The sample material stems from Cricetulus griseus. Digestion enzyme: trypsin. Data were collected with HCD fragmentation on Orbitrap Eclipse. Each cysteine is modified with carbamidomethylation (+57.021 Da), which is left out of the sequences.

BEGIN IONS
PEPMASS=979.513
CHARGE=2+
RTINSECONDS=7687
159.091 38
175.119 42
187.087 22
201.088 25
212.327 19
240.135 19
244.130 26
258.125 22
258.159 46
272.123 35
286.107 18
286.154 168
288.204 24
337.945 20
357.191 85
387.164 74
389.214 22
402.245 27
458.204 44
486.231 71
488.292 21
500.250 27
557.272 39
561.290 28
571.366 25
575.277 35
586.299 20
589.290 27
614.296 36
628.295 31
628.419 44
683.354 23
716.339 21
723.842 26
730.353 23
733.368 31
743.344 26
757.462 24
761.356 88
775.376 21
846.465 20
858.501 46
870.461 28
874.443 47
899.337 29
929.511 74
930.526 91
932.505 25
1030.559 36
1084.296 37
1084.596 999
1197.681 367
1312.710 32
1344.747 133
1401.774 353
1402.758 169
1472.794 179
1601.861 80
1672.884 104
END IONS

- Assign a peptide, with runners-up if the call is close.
  VWAEAGFLPETELLNLR - 99%

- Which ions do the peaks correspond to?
  imm W: 159.09
y1: 175.12
int AE: 201.09
int WA: 258.13
a2: 258.16
int AEA: 272.12
b2: 286.15
y2: 288.20
b3: 357.19
int WAE: 387.16
y3: 402.25
int WAEA: 458.20
b4: 486.23
b5: 557.27
a6: 586.30
b6: 614.30
y5: 628.42
a7: 733.37
b7-H2O: 743.34
y6: 757.46
b7: 761.36
y7: 858.50
b8: 874.44
y9: 1084.60
y10: 1197.68
y11: 1344.75
y12: 1401.77
y13: 1472.79
y14: 1601.86
y15: 1672.88